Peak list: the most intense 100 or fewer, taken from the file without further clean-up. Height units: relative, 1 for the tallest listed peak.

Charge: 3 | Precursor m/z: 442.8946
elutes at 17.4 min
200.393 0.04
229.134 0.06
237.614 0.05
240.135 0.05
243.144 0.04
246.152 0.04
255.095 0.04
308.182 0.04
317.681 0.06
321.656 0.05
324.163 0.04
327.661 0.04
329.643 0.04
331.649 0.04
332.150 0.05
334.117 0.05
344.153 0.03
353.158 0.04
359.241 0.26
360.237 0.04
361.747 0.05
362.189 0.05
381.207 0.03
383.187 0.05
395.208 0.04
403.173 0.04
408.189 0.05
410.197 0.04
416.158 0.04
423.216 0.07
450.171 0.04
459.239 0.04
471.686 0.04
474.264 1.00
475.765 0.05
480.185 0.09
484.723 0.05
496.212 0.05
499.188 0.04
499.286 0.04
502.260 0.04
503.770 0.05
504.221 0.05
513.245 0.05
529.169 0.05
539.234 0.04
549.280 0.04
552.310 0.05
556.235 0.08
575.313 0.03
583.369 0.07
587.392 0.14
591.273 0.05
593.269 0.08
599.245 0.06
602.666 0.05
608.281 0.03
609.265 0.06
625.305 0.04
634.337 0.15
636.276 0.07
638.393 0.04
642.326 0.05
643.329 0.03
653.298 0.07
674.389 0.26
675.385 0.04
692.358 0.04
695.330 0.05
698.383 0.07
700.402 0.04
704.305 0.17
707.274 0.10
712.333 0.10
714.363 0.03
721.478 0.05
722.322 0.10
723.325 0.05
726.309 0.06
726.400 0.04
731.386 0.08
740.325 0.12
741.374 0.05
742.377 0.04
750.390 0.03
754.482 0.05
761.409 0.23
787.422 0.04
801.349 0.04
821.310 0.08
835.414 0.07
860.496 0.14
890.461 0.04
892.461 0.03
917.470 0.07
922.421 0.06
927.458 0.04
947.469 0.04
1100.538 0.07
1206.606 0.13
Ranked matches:
* NKHGESSLDIAR: 99%
Modified residues: none; Molecular formula: C54H91N19O20; Precursor error: -5.1 ppm; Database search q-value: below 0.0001; Source protein: Ankyrin repeat domain-containing protein 22 (ANKRD22, Q5VYY1); Protein's organism: Homo sapiens; Order not shown by the fragments: N1-K2, A11-R12
Ion assignments:
474.264  y4+
674.389  y6+
359.241  y3+
761.409  y7+
740.325  b7+
722.322  b7-H2O+
712.333  a7+
636.276  b6-NH3+
835.414  b8-H2O+
653.298  b6+
229.134  y2-NH3+
484.723  b9++
723.325  b7-H2O+ isotope
362.189  b3-H2O+
947.469  y9+
625.305  a6+
246.152  y2+
890.461  y8+
243.144  b2+
381.207  y7++

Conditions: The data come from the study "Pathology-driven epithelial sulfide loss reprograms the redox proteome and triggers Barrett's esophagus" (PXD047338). Species: Homo sapiens. Sample conditions: material: esophageal biopsy. The enzyme used for digestion was trypsin. The instrument used was timsTOF Pro 2.